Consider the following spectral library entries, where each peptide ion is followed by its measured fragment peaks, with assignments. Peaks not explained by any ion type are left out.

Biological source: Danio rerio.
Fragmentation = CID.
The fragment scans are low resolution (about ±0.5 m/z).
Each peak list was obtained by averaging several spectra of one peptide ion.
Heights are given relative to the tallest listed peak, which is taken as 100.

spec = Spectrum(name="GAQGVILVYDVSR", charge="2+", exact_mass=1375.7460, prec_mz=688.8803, masses=[262.2, 361.2, 413.2, 476.2, 477.2, 526.4, 639.4, 679.8, 738.4, 739.4, 851.4, 852.4, 901.6, 1202.8, 1203.8], heights=[18.9, 12.5, 14.8, 61.6, 17.9, 12.3, 100.0, 45.5, 93.9, 40.2, 30.1, 13.7, 31.8, 37.1, 25.7], ion=["y2", "y3", "b5", "y4", "y4 isotope", "b6", "y5 or b7", "prec-H2O^2", "y6", "y6 isotope", "y7", "y7 isotope", "b9", "b12", "b12 isotope"])
ID confidence: very strong

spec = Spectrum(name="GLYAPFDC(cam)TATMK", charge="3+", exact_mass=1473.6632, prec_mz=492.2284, masses=[334.2, 356.2, 379.2, 405.2, 450.2, 486.2, 513.2, 535.8, 551.4, 571.2, 652.8, 826.4], heights=[10.6, 10.6, 12.0, 33.4, 10.7, 100.0, 11.5, 86.4, 12.1, 15.9, 31.7, 12.6], ion=["b3", "y6^2", "y3", "b4", "y4", "prec-H2O^3", "b9^2", "y9^2", "y5", "y10^2", "y11^2", "y7"])
ID confidence: very strong

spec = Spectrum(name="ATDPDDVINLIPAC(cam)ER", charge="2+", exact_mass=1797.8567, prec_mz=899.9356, masses=[632.4, 633.4, 714.4, 745.4, 746.4, 809.4, 972.6, 973.6, 1037.6, 1054.6, 1055.6, 1085.6, 1086.6, 1149.6, 1150.6, 1151.6, 1167.8, 1184.8, 1495.8], heights=[100.0, 31.1, 5.0, 16.7, 6.8, 6.7, 8.3, 5.9, 4.0, 9.8, 2.4, 8.2, 3.6, 12.0, 18.4, 8.1, 32.5, 2.4, 2.7], ion=["y5", "y5 isotope", "b7", "y6", "y6 isotope", "b8-H2O", "y8", "y8 isotope", "b10-NH3", "b10", "b10 isotope", "y9", "y9 isotope", "b11-H2O", "b11-NH3", "b11-NH3 isotope", "b11", "y10", "b14"])
ID confidence: very strong

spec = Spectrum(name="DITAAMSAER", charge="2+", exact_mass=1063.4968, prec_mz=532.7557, masses=[201.0, 229.0, 304.2, 312.2, 330.2, 375.4, 383.2, 401.2, 462.2, 472.2, 523.8, 593.4, 603.2, 664.4, 665.4, 672.4, 690.4, 735.4, 743.4, 836.4], heights=[35.9, 16.5, 15.5, 12.3, 15.8, 27.7, 27.7, 15.2, 46.6, 29.2, 100.0, 51.2, 23.4, 60.4, 20.9, 13.5, 31.3, 19.7, 19.7, 44.7], ion=["a2", "b2", "y2", "b3-H2O", "b3", "y3", "b4-H2O", "b4", "y4", "b5", "prec-H2O^2", "y5", "b6", "y6", "y6 isotope", "b7-H2O", "b7", "y7", "b8-H2O", "y8"])
ID confidence: very strong

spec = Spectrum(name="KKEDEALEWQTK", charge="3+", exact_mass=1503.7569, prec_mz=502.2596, masses=[376.2, 402.8, 407.8, 472.0, 496.4, 562.4, 629.4, 688.8, 691.2, 701.2, 804.2, 814.2], heights=[15.7, 34.8, 49.6, 63.7, 99.3, 95.5, 26.4, 23.1, 100.0, 20.2, 38.0, 16.7], ion=["y3", "y6^2", "b7^2", "b8^2", "prec-H2O^3", "y4", "b10^2", "y11^2", "y5", "b6", "y6", "b7"])
ID confidence: very strong